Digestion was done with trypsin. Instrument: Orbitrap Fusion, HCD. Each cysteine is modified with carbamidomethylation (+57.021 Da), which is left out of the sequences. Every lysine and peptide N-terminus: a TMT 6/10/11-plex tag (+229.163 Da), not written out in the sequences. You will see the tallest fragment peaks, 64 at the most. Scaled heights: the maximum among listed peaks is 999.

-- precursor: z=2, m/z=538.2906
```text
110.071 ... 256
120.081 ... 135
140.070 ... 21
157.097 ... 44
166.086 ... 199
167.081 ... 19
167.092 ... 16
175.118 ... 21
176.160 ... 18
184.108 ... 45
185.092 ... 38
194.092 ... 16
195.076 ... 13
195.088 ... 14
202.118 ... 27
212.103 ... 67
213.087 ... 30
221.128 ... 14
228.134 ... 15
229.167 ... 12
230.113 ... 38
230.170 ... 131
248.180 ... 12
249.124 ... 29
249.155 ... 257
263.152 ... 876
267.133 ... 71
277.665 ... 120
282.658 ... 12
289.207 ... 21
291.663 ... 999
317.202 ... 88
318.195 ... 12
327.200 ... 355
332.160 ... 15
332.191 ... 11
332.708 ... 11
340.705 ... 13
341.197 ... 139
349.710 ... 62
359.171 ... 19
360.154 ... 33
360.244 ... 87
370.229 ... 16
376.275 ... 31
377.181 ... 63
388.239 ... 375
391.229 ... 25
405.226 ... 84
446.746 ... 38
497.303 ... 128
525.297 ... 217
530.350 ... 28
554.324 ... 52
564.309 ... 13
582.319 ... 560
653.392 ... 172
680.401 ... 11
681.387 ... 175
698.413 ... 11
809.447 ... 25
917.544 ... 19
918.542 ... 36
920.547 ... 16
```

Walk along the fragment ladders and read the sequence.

The 2+ precursor at m/z 538.2906 corresponds to a neutral mass of 1074.567 Da.

b series, read from the N-terminus, starting from a proton (1.007):
b1 317.202: +316.195 = S with the terminal +229.16
b2 388.239: +71.037 = A
b3 525.297: +137.058 = H
b4 582.319: +57.022 = G
b5 681.387: +99.068 = V
b6 809.447: +128.060 = Q
Going from the last b ion to the whole peptide (MH+ minus water): 248.12 = possibly F + T

Partial sequence: SAHGVQ[248.12].

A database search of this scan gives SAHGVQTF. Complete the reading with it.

TF weighs 248.116, for the gap of 248.12.
Calculated mass 1074.566 Da; observed 1074.567 Da.

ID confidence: 0.99
What each peak is: 110.071: imm(H), 120.081: imm(F), 157.097: GV internal, 166.086: y1, 167.092: HG-CO internal, 195.088: HG internal, 202.118: QT-CO internal, 212.103: QT-H2O internal, 228.134: VQ internal, 230.113: QT internal, 230.170: intact tag, 249.124: y2-H2O, 267.133: y2, 282.658: b4-H2O(2+), 289.207: a1, 291.663: b4(2+), 317.202: b1, 332.191: b5-H2O(2+), 341.197: b5(2+), 360.244: a2, 370.229: b2-H2O, 377.181: y3-H2O, 388.239: b2, 405.226: b6(2+), 446.746: b7-H2O(2+), 497.303: a3, 525.297: b3, 554.324: a4, 564.309: b4-H2O, 582.319: b4, 653.392: a5, 681.387: b5, 809.447: b6